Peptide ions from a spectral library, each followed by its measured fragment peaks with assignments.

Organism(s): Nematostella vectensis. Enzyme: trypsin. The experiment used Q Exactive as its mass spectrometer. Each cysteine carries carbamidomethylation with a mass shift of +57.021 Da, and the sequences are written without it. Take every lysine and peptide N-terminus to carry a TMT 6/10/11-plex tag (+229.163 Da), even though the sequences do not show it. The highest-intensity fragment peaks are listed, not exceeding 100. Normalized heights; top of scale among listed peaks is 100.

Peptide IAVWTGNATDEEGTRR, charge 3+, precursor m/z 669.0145
101.071 4
101.115 6
102.055 4 imm(E)
104.053 12
110.071 22
112.087 14 imm(R-NH3)
116.071 4
120.081 9
133.042 5
136.075 12
138.054 5
140.047 25
146.063 18
158.092 8 y1-NH3
158.136 7
159.091 30 imm(W)
164.046 4
168.065 7
172.071 4
174.058 12
175.119 55 y1
176.159 15
185.070 4
188.159 9
202.082 4
230.169 100 whole tag
242.075 5
245.147 16 y4^2
248.180 49
266.078 5
273.117 5 int TGN
307.103 4
315.258 9 a1
325.113 4
329.236 5
331.215 7 y2
343.253 16 b1
359.212 9
365.182 7 y6-H2O^2
369.204 4
369.223 6
376.274 27
400.273 3
403.278 5
414.290 23 b2
420.249 5
433.296 7
472.258 5 y4-NH3
473.324 5
485.361 4 a3
489.284 5 y4
489.355 5
513.358 37 b3
516.289 5
517.740 6 y9^2
519.828 3
601.299 5 y5-NH3
603.275 4 y11^2
618.329 14 y5
636.907 8
653.795 4 y12^2
661.358 7
671.432 7
673.436 4
692.462 4
699.436 15 b4
730.338 5 y6-NH3
746.832 5 y13^2
747.363 10
747.372 38 y6
792.478 4
800.483 7 b5
838.758 7
845.362 6 y7-NH3
857.503 8 b6
862.392 4 y7
882.528 4
923.940 12
942.560 17
946.419 8 y8-NH3
971.534 5 b7
1039.654 9
1039.663 45
1179.638 7
1224.743 18
1258.634 5
1289.554 4 y12-NH3
1318.768 7
1336.669 24
1336.776 33
1371.809 10
1572.870 6
1591.723 6 y14
1662.775 13 y15
1757.892 5
1829.873 8
1847.881 27
1942.966 5
1960.984 8
1987.011 7
Probability: 0.99

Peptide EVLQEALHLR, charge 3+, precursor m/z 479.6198
100.643 1
101.071 33 imm(Q)
102.055 27 imm(E)
110.071 28 imm(H)
112.087 2 imm(R-NH3)
115.086 2
116.071 1
116.544 1
120.081 3
136.781 1
138.289 1
140.963 1
156.113 1
157.133 6
159.280 1
166.061 3
173.092 1 int EA-CO
175.118 40 y1
176.159 2
183.076 1 int EA-H2O
188.832 1
201.086 2 int EA
212.102 1
213.086 2
215.646 3
218.125 1
223.154 5 int LH-CO
227.634 2
229.165 1
230.169 11 whole tag
234.123 1
241.081 8
242.149 1 int LQ
248.180 3
251.149 16 int LH
258.108 3 int QE
270.141 2
271.175 4 y2-NH3
288.202 20 y2
294.697 1
305.194 4 y5^2
322.186 7 int ALH
331.216 7 a1
350.214 3
358.207 1
359.212 47 b1
364.233 3 int LHL
376.274 3
390.222 3
391.205 3
394.327 1
404.293 1
405.223 2
408.234 13 y3-NH3
414.737 2
425.260 70 y3
430.285 15 a2
432.216 1
440.271 1 b2-H2O
451.228 3 int EALH
457.273 2
457.300 2
458.280 100 b2
473.943 2 p-NH3^3
521.318 3 y4-NH3
527.373 1
538.344 36 y4
543.368 7 a3
562.259 2
564.313 2
570.360 4
571.363 73 b3
588.390 9
592.353 4 y5-NH3
609.381 36 y5
651.333 1
671.425 3 a4
692.371 1
699.421 23 b4
720.409 4 y6-H2O
738.423 29 y6
783.440 2
789.416 1
800.467 3 a5
811.437 5 b5-NH3
828.463 14 b5
831.439 4
848.466 2 y7-H2O
849.455 14 y7-NH3
866.481 10 y7
882.472 3 b6-NH3
899.500 8 b6
932.179 1
947.783 1
979.565 2 y8
1012.582 2 b7
1227.672 1
1234.447 1
1339.674 1
Probability: 0.99

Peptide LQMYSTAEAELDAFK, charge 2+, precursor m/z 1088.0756
100.103 4
101.071 3 imm(Q)
110.071 17
115.087 2
120.081 11 imm(F)
136.075 7 imm(Y)
138.054 3
140.047 29
150.055 4
158.135 4
164.047 11
168.065 10
175.118 9
176.159 14
182.057 5
188.159 11
227.102 3
230.169 100 whole tag
248.180 4
253.092 3
266.078 3
273.211 3
289.094 4
307.105 8
315.258 13 a1
325.115 6
343.253 25 b1
345.196 20
355.193 3
358.227 2
360.279 3
369.209 2
376.275 46 y1
400.274 4
423.222 3
443.317 4 a2
445.259 2
457.296 3
471.312 30 b2
473.254 6
487.305 3
489.359 3
503.797 3
504.333 15
513.357 3
523.343 11 y2
573.318 3
574.356 7 a3
584.393 2
585.349 2
594.379 31 y3
601.312 7
602.352 13 b3
615.364 5
632.391 14
644.370 7
659.823 3
697.477 4
702.357 4
709.406 6 y4
730.356 10
737.421 5 a4
745.474 11
765.413 10 b4
822.488 6 y5
831.399 4
842.514 5
847.443 3
852.447 7 b5
858.558 7
859.396 18
929.594 9
944.486 4
951.527 3 y6
953.493 5 b6
972.480 16
1022.573 6 y7
1024.522 4 b7
1057.653 5
1113.667 3
1119.547 8
1153.570 6 b8
1204.724 8
1222.636 3 y9
1224.599 3 b9
1247.607 13
1317.811 4
1318.640 10
1353.646 4 b10
1363.642 3
1410.717 3 y11
1431.730 7
1446.823 2
1544.810 5
1574.796 4
1581.767 4 b12
1672.854 2
2000.975 4
2018.030 7
2158.158 8
Probability: 0.99

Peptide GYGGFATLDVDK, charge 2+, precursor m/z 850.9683
100.103 3
110.071 4
120.080 4 imm(F)
133.042 4
136.075 6 imm(Y)
138.054 2
140.046 9
158.135 5
168.065 2
175.118 5
176.159 17
188.159 12
202.081 2
219.146 3
229.166 3
230.169 100 whole tag
246.155 2
248.180 3
259.196 5 a1
279.133 23
287.190 22 b1
301.243 9
307.104 2
313.242 2
315.258 3
329.237 16
330.269 2
343.253 6
372.280 3
375.198 2
375.271 3
376.274 87 y1
400.274 3
401.735 4
410.740 3
422.258 13 a2
442.321 8
450.253 12 b2
471.312 3
480.769 3
491.301 15 y2
499.342 3
507.275 8 b3
536.300 2 a4
539.337 4
556.363 4
564.296 12 b4
590.369 31 y3
638.404 4
683.369 14 a5
705.395 13 y4
711.364 18 b5
719.425 5
742.427 2
754.403 3 a6
782.401 18 b6
802.462 2
816.380 3
820.475 4
828.950 4
839.413 2
855.452 4 a7
865.436 3 b7-H2O
871.484 8
883.448 15 b7
885.500 3
889.494 3
919.525 10 y6
952.507 3
968.536 3 a8
978.521 2 b8-H2O
980.503 5
990.563 8 y7
996.532 7 b8
1051.540 4
1061.539 2
1062.544 5
1093.545 2 b9-H2O
1111.558 39 b9
1122.579 3
1137.635 3 y8
1168.525 2
1194.651 4 y9
1210.626 6 b10
1236.620 2
1251.672 7 y10
1258.628 3
1305.643 2
1323.654 2
1325.652 25 b11
1343.666 6
1371.715 2
1386.671 2
1414.735 3 y11
1471.762 8
1525.777 9
1542.802 17
1543.794 59
1635.949 9
1682.910 10
Probability: 0.99